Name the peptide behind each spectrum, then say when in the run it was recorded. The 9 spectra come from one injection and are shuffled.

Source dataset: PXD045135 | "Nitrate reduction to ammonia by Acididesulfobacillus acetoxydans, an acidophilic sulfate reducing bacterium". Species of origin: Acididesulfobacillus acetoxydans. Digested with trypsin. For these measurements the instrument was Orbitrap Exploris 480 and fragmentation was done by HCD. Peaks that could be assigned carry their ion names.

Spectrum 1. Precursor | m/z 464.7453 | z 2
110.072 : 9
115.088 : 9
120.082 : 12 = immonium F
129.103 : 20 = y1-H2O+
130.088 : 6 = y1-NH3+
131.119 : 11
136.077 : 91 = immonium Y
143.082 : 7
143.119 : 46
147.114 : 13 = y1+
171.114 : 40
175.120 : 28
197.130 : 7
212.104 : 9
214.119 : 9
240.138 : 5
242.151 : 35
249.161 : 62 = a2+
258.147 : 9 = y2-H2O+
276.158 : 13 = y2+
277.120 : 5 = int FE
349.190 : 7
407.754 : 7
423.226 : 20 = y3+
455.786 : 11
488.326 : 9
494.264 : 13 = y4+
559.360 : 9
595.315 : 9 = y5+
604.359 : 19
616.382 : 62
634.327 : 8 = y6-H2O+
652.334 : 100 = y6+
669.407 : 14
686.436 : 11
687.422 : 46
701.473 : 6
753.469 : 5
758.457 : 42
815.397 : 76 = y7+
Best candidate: IYGTAFEK (prob. 0.99)
Looks chimeric with: GLAAGATLVR, 2+, precursor 464.78. Ions: b2+ = 171.114, y1+ = 175.120, b3+ = 242.151, y5+ = 559.360, y6+ = 616.382, y7+ = 687.422, y8+ = 758.457
Recorded at 15.8 min

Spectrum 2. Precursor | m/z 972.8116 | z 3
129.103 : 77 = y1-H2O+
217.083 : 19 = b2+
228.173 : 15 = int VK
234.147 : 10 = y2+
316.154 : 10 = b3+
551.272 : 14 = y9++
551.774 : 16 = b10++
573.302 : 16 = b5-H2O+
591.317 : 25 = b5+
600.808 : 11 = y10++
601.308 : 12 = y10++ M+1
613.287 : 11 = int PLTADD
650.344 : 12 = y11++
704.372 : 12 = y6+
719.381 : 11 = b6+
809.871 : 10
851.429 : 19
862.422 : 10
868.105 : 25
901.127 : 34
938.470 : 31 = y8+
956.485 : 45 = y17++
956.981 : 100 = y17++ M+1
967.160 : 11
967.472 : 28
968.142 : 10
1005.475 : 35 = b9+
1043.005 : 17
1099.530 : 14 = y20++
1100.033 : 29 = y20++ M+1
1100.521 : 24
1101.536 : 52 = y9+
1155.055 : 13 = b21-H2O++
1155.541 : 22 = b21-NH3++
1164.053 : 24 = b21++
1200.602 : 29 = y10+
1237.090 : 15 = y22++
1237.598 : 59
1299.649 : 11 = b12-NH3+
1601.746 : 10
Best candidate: TDVKFQNGDPLTADDVVYSFNREASK (prob. 0.99)
Recorded at 28.6 min

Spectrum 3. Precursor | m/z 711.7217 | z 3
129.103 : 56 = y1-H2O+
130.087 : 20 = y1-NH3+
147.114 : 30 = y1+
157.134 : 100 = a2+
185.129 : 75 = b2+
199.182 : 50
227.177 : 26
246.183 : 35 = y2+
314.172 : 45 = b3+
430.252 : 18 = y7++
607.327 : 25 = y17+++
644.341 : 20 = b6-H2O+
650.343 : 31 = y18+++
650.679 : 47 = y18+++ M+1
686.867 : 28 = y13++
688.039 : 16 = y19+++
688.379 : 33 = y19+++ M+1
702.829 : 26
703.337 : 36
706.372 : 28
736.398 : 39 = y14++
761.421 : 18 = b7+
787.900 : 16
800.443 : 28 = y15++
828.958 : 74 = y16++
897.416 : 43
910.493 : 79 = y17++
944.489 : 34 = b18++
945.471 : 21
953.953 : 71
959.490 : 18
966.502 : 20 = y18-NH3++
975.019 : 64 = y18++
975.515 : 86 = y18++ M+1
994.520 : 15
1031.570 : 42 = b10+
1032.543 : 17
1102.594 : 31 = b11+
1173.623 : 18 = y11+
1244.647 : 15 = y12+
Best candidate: ALEYGKVQAAAGDTVRQEVK (prob. 0.99)
Recorded at 19.0 min

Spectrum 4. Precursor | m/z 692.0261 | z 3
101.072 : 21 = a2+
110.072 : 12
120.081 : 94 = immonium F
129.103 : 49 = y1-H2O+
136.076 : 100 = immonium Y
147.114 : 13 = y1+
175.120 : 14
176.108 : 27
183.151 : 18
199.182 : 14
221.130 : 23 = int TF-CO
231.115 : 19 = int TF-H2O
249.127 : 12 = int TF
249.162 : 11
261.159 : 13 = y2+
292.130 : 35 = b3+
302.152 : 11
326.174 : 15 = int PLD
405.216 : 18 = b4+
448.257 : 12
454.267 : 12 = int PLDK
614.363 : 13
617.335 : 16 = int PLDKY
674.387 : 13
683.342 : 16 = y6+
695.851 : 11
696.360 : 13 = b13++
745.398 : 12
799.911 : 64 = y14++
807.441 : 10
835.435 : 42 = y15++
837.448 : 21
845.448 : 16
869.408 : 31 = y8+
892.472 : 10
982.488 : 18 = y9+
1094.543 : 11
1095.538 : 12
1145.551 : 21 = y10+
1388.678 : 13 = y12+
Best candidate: AGYLAPLDKYLDASSTFNK (prob. 0.99)
Recorded at 33.7 min

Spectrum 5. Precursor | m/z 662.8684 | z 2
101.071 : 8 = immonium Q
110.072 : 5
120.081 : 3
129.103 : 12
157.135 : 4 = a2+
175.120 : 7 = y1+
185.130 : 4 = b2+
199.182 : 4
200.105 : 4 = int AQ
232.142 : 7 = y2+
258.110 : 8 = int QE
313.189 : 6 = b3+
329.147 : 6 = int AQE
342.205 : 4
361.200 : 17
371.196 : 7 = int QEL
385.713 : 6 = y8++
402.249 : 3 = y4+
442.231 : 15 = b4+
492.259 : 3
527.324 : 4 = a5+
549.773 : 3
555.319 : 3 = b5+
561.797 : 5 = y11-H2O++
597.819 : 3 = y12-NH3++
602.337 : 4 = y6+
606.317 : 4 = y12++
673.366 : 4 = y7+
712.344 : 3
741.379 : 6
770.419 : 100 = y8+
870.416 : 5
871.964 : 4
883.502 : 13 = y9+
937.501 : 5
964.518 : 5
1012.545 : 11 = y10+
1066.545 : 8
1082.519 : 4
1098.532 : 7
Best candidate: LAQELPAAEAVGR (prob. 0.99)
Looks chimeric with: ILDLEHKDWR, 2+, precursor 662.86. Ions: b3+ = 342.205, y2+ = 361.200, y5+ = 741.379, b8+ = 964.518, y8+ = 1098.532
Recorded at 19.0 min

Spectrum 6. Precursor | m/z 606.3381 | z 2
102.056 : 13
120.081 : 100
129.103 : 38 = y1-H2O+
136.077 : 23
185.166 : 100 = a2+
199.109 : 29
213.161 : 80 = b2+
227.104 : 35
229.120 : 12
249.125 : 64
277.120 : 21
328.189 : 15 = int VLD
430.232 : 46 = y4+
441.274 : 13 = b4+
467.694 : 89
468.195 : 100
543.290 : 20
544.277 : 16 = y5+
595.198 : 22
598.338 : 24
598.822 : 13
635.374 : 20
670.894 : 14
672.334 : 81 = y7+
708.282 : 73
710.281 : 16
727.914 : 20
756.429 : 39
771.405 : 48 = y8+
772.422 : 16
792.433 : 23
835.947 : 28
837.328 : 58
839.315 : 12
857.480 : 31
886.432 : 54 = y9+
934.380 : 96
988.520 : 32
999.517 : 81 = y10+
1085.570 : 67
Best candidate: LVLDVGANPDAK (prob. 0.99)
Looks chimeric with: KPMTPEELLR, 2+, precursor 607.34. Ions: y6+ = 756.429, y7+ = 857.480, y8+ = 988.520, y9+ = 1085.570
Recorded at 20.4 min

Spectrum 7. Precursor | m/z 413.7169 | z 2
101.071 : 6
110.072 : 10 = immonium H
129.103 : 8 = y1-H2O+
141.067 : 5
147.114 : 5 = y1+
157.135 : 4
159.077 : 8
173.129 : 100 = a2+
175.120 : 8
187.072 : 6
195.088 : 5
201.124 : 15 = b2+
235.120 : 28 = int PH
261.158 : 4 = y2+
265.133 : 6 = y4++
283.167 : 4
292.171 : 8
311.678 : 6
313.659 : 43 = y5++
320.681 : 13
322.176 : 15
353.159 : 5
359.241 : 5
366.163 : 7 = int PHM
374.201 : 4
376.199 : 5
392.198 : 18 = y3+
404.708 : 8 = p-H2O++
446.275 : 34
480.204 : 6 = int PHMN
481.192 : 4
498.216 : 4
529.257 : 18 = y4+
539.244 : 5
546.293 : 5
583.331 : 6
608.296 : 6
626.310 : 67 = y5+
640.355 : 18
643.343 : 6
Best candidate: TVPHMNK (prob. 0.99)
Recorded at 5.5 min

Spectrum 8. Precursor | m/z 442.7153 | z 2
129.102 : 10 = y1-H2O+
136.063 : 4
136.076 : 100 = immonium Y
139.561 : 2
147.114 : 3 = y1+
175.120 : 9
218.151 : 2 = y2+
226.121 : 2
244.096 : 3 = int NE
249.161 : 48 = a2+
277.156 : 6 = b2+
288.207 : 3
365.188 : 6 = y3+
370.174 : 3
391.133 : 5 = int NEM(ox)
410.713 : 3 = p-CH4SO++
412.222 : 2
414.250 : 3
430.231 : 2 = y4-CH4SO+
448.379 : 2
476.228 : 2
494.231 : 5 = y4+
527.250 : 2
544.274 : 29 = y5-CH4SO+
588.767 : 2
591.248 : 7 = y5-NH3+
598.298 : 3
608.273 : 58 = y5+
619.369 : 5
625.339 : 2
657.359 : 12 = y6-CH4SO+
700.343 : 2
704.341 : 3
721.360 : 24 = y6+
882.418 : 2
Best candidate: YLNEM(ox)AK (prob. 0.99)
Recorded at 6.6 min

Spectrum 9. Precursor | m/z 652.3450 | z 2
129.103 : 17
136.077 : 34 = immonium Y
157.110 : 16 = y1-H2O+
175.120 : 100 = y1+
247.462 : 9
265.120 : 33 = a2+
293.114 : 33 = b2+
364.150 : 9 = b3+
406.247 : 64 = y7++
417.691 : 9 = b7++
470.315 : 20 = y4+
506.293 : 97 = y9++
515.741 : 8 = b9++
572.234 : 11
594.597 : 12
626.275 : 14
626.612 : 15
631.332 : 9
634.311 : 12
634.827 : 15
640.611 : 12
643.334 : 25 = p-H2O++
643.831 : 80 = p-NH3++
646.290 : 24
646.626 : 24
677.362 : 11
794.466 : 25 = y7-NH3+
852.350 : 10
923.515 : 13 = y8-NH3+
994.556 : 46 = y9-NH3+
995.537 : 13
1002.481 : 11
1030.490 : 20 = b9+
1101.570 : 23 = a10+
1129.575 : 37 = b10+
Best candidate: YEAEGRQPVVR (prob. 0.99)
Recorded at 7.3 min